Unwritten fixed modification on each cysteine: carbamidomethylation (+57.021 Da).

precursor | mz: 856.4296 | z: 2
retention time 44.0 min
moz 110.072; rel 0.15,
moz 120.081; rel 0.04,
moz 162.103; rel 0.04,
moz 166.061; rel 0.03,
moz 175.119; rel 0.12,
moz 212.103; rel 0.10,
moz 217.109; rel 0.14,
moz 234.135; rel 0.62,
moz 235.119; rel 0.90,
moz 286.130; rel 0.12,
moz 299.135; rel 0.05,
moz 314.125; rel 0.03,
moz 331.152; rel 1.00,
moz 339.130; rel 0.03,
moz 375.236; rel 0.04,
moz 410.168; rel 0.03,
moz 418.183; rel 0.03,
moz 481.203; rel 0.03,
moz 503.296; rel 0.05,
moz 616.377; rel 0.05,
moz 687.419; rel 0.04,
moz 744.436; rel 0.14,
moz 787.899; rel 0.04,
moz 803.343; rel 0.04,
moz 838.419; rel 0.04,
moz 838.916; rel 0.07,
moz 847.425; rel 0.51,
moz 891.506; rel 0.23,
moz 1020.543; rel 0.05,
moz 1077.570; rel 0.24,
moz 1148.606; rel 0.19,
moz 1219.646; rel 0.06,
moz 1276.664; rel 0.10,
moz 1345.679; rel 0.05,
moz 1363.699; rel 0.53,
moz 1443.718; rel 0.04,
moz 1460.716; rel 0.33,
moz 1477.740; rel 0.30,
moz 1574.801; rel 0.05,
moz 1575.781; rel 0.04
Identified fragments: 175.119 -> y1 +R, 375.236 -> y3 +TV, 503.296 -> y4 +Q, 616.377 -> y5 +L, 687.419 -> y6 +A, 744.436 -> y7 +G, 891.506 -> y8 +F, 1020.543 -> y9 +E, 1077.570 -> y10 +G, 1148.606 -> y11 +A, 1219.646 -> y12 +A, 1276.664 -> y13 +G, 1363.699 -> y14 +S, 1477.740 -> y15 +N, 1574.801 -> y16 +P, 787.899 -> y16++, 235.119 -> b2 +HP, 1345.679 -> y14-H2O, 1460.716 -> y15-NH3, 217.109 -> b2-H2O, 331.152 -> b3-H2O, 418.183 -> b4-H2O, 803.343 -> b9-H2O, 847.425 -> precursor-H2O++, 212.103 -> int(PN), 299.135 -> int(PNS), 110.072 -> immonium H, 120.081 -> immonium F
Possible sequences: {"HPNSGAAGEFGALQTVR": 0.99}
Mods: none
Monoisotopic mass: 1710.8438 Da
Explained intensity: 83%
Protein's organism: Homo sapiens
Residues whose order the peaks leave open: T15-V16

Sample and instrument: The sample analysed here came from Homo sapiens. The technique used to fragment the peptides was HCD.